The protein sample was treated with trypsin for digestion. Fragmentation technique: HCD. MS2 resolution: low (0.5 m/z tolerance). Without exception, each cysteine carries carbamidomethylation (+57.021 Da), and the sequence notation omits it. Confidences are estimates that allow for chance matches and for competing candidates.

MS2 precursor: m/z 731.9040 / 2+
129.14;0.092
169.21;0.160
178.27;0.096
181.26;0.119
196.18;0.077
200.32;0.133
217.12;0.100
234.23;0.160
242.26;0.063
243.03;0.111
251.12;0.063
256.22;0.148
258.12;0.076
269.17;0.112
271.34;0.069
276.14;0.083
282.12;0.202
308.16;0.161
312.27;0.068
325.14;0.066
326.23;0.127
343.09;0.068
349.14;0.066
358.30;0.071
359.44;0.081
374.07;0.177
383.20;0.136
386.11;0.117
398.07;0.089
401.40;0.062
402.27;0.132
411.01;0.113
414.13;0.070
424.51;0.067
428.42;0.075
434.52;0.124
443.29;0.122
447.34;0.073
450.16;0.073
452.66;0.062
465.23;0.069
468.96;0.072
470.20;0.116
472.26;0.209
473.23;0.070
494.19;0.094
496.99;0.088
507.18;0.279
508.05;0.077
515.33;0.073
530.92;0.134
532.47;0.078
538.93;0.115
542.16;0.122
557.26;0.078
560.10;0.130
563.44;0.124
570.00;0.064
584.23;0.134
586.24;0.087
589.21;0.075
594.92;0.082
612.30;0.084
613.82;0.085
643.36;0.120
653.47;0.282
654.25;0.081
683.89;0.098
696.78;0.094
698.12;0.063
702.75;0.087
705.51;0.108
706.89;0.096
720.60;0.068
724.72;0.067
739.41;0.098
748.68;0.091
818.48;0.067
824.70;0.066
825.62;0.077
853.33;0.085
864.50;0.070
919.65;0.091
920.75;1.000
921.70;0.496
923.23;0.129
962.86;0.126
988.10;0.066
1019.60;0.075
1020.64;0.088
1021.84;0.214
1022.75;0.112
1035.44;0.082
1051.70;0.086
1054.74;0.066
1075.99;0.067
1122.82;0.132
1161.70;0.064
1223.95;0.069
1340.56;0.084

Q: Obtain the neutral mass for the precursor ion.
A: The calculation (m/z − 1.00728) × 2 returns 1461.793 Da.

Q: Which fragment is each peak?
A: y10 at 920.75, y10 M+1 at 921.70, y7 at 653.47, y11 at 1021.84, y12 at 1122.82, y11 M+1 at 1022.75, b8 at 739.41, y15²⁺ at 696.78, a6 at 515.33, y13 at 1223.95, y8 at 724.72, b5-H2O at 424.51

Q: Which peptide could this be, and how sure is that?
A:
1. AAPTTTPVAPAAAPAR | 99%

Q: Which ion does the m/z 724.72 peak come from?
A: m/z 724.72 corresponds to y8, i.e. the last 8 residues (APAAAPAR), charge 1+.

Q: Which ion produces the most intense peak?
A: The peak at m/z 920.75 is assigned to y10, which represents the last 10 residues (PVAPAAAPAR), charge 1+.